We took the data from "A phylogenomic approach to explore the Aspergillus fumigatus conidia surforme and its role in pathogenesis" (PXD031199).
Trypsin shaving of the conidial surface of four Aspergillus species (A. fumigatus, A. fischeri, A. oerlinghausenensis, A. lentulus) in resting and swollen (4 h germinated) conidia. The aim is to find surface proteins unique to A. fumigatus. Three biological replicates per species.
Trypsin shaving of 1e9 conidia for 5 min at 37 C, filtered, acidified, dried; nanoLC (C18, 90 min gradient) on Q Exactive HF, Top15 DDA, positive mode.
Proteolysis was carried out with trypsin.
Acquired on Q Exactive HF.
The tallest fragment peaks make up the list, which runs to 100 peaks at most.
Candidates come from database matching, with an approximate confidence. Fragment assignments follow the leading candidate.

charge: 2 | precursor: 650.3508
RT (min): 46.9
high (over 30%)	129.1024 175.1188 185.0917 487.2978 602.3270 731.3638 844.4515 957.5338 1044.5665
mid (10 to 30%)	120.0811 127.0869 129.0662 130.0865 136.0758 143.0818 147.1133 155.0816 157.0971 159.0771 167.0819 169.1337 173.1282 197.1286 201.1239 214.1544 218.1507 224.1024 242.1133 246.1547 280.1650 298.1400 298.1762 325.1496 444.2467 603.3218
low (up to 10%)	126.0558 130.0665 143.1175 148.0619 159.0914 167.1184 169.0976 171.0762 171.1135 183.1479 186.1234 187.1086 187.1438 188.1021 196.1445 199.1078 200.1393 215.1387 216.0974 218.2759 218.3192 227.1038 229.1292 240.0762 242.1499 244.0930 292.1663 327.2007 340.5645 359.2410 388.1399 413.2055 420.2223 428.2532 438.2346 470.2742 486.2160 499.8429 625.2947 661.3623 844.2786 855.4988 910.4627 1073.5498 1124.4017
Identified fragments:
175.1188  y1 +R
246.1547  y2 +A
359.2410  y3 +I
487.2978  y4 +Q
602.3270  y5 +D
731.3638  y6 +E
844.4515  y7 +L
957.5338  y8 +L
1044.5665  y9 +S
159.0771  b2 +TG
229.1292  y2-NH3
470.2742  y4-NH3
325.1496  b4-H2O
438.2346  b5-H2O
224.1024  internal GPS-H2O
242.1133  internal GPS
280.1650  internal PSL-H2O
298.1762  internal PSL
486.2160  internal LEDQ
Call: TGPSLLEDQIAR (very high, 99%)
Elemental formula: C55H94N16O20
Calculated monoisotopic mass: 1298.6830 Da
Mass error: +3.1 ppm
Matched intensity: 45%